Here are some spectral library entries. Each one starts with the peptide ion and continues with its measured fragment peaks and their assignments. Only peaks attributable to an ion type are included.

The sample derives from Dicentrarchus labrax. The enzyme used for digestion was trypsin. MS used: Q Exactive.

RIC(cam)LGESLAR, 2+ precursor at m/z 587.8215
84.045 9 immonium E-H2O
86.097 71 immonium L/I
102.055 4 immonium E
112.087 19 immonium R-NH3
157.108 16 y1-H2O
158.092 20 y1-NH3
173.128 4 internal-SL-CO
175.119 75 y1
187.071 5 internal-GE
201.123 5 internal-SL
229.129 22 y2-NH3
242.197 4 a2
246.155 4 y2
253.166 4 b2-NH3
413.194 5 b3-NH3
446.271 30 y4
543.305 4 b4
578.814 6 prec-H2O++
579.309 100 prec-NH3++
583.307 11 b5-NH3
632.335 10 y6
701.371 6 a6
729.371 25 b6
745.418 12 y7
798.391 7 b7-H2O
799.376 10 b7-NH3
816.403 20 b7
901.489 10 a8
905.454 18 y8
912.460 4 b8-NH3
929.485 13 b8
972.531 17 a9
983.493 5 b9-NH3
1000.522 21 b9
1018.535 22 y9
Reliability: almost certain, 99%

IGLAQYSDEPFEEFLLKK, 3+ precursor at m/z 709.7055
147.113 30 y1
157.134 17 internal-LA-CO
171.113 71 b2
185.129 14 internal-LA
200.103 64 internal-AQ
203.066 14 internal-SD
217.082 8 internal-DE-CO
217.133 30 internal-PF-CO
223.108 14 internal-YS-CO
231.098 12 internal-EE-CO
233.165 14 internal-FL-CO
241.082 12 internal-EE-H2O
242.150 26 internal-GLA
242.186 19 internal-LK
245.077 19 internal-DE
245.129 22 internal-PF
251.102 7 internal-YS
259.093 39 internal-EE
261.160 17 internal-FL
264.134 18 internal-QY-CO
275.208 32 y2
277.118 16 internal-FE
284.197 48 b3
292.129 10 internal-QY
313.188 12 internal-LAQ
327.239 15 a4
332.108 15 internal-SDE
348.118 12 internal-YSD-H2O
355.234 11 b4
363.166 8 internal-AQY
366.129 16 internal-YSD
370.208 18 internal-GLAQ
374.171 20 internal-EPF
388.292 21 y3
390.202 13 internal-EFL
406.161 9 internal-FEE
466.266 8 b5-NH3
483.292 11 b5
495.172 11 internal-YSDE
501.377 23 y4
503.214 18 internal-EPFE
575.830 25 y9++
631.345 15 y10-H2O++
648.445 29 y5
650.281 11 internal-PFEEF
741.379 15 y12++
763.367 23 internal-PFEEFL
777.488 27 y6
822.912 10 y13++
823.411 12 y13++ 13C
848.410 10 b8
877.935 15 y14-H2O++
878.434 19 y14-NH3++
906.530 44 y7
922.464 7 y15++
922.960 9 y15++ 13C
977.457 18 b9
1053.598 35 y8
1150.652 100 y9
1279.693 13 y10
1280.690 14 y10 13C
1394.726 18 y11
1481.759 48 y12
1644.825 22 y13
Reliability: almost certain, 99%

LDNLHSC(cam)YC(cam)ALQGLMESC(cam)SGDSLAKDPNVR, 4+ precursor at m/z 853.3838
242.149 5 internal-LQ
248.070 3 internal-SC(cam)
261.090 6 internal-ME
274.187 2 y2
299.171 6 internal-LQG
302.153 2 internal-GLM
343.161 2 b3
345.158 2 internal-C(cam)AL
348.122 2 internal-MES
468.256 3 y4-NH3
485.283 100 y4
565.310 2 a5
582.234 2 b9++
593.305 3 b5
600.309 12 y5
617.752 3 b10++
629.823 2 y12++
630.324 2 y12++ 13C
680.335 3 b6
709.838 3 y13++
728.404 8 y6
753.352 11 y14++
766.834 4 b13++
767.337 5 b13++ 13C
799.441 12 y7
817.874 10 y15++
822.359 1 b7-H2O
840.365 3 b7
883.395 15 y16++
912.524 4 y8
939.936 4 y17++
968.449 13 y18++
985.423 2 b8-H2O
999.556 14 y9
1003.430 6 b8
1023.969 6 y19-NH3++
1032.482 3 y19++
1114.575 2 y10
1163.466 6 b9
1171.607 5 y11
1217.469 2 b10-NH3
1234.497 21 b10
1258.640 6 y12
1319.582 2 a11
1347.577 6 b11
1348.581 7 b11 13C
1418.671 3 y13
1505.700 4 y14
1506.702 4 y14 13C
Reliability: almost certain, 99%

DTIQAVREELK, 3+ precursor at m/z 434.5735
101.071 15 immonium Q
129.102 100 y1-H2O
130.086 72 y1-NH3
147.113 76 y1
189.087 31 a2
217.082 14 b2
242.185 7 y2-H2O
260.197 25 y2
389.239 11 y3
477.771 7 y8-H2O++
478.263 22 y8-NH3++
486.777 24 y8++
543.319 15 y9++
844.491 15 y7
972.542 8 y8
Reliability: almost certain, 99%